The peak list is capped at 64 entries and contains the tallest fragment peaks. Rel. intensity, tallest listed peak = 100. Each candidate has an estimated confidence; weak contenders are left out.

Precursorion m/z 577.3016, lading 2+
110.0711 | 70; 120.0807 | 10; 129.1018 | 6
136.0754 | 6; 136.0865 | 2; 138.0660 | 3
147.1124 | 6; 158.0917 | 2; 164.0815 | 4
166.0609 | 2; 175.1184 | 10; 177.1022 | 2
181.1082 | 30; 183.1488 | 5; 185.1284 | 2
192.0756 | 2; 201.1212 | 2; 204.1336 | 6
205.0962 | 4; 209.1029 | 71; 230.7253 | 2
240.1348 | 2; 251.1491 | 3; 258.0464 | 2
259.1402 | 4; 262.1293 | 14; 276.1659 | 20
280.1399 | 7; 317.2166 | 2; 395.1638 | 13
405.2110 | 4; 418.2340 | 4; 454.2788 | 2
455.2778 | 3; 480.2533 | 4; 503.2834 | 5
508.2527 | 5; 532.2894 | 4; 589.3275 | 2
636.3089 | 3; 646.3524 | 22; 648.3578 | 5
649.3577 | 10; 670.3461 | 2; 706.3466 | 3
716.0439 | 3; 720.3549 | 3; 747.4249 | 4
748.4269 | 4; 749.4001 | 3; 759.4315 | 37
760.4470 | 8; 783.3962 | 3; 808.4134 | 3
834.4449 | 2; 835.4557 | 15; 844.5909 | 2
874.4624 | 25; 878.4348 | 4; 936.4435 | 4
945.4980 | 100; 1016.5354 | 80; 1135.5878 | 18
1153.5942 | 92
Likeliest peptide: HAADLGALETR
Chance of being right: 99%
Chemical formula: C48H80N16O17
Error: -0.1 ppm
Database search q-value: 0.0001
Measured neutral mass: 1152.589 Da
Peak labels: 110.0711 immonium H | 158.0917 y1-17 | 175.1184 y1 | 181.1082 a2 | 185.1284 int. AL | 209.1029 b2 | 259.1402 y2-17 | 262.1293 b3-18 | 276.1659 y2 | 280.1399 b3 | 395.1638 b4 | 405.2110 y3 | 480.2533 a5 | 508.2527 b5 | 589.3275 y5 | 636.3089 b7 | 646.3524 y6 | 749.4001 b8 | 759.4315 y7 | 874.4624 y8 | 878.4348 b9 | 945.4980 y9 | 1016.5354 y10 | 1153.5942 precursor

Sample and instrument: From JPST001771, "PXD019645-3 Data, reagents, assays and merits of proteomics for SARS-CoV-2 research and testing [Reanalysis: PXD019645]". Experimental condition: material: cells. Protease: trypsin. Which instrument? Orbitrap Fusion Lumos.